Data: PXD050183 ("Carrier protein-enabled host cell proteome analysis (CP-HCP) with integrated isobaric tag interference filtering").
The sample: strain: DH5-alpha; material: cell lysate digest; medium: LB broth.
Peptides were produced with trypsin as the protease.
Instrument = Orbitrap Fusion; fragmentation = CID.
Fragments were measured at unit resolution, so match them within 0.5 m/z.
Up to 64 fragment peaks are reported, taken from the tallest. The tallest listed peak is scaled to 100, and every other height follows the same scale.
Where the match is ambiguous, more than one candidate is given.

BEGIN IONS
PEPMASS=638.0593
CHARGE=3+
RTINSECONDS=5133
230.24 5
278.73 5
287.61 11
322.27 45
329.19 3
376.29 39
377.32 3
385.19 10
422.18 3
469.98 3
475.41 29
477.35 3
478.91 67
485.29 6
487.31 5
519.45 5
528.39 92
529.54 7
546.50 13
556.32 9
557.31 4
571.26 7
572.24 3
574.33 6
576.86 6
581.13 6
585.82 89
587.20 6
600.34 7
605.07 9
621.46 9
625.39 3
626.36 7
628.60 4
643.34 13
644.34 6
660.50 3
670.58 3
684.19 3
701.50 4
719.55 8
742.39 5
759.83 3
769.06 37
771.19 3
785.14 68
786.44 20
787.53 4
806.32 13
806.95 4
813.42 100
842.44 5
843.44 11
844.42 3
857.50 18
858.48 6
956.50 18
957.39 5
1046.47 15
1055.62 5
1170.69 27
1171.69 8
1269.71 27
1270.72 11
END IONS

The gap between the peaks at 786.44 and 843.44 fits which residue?
The gap comes to 57.00. The residue that fits is glycine (G), residue mass 57.02.

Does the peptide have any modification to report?
Yes - a TMT 6/10/11-plex tag on the N-terminus and a TMT 6/10/11-plex tag on K15.

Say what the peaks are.
b9^2 or y3-18 = 528.39; b10^2 = 585.82; y7^2 or b8^2 = 478.91; y4^2 = 322.27; y1 = 376.29; b14^2 = 769.06; y2 = 475.41; b11 = 1269.71; b10 = 1170.69; b6 = 786.44; b8 or y7 = 956.50; y6 = 857.50; y3 = 546.50; y4 = 643.34; b7 = 843.44; b11 isotope = 1270.72; b13^2 = 719.55; b10 isotope = 1171.69; b4 = 600.34; y4 isotope = 644.34; b10-18^2 = 576.86; y6 isotope = 858.48; b9 = 1055.62; y5 = 742.39; b9-18^2 = 519.45; b6 isotope = 787.53; y10^2 = 628.60; b7 isotope = 844.42; y1 isotope = 377.32; b1 = 329.19; b7^2 = 422.18; y4-18 = 625.39

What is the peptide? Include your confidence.
1. [+229.1629]-VSIAGEGLVDVPAVK[+229.1629] - 99%

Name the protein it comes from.
2-dehydro-3-deoxygluconokinase (kdgK, P37647), residues 236 to 250.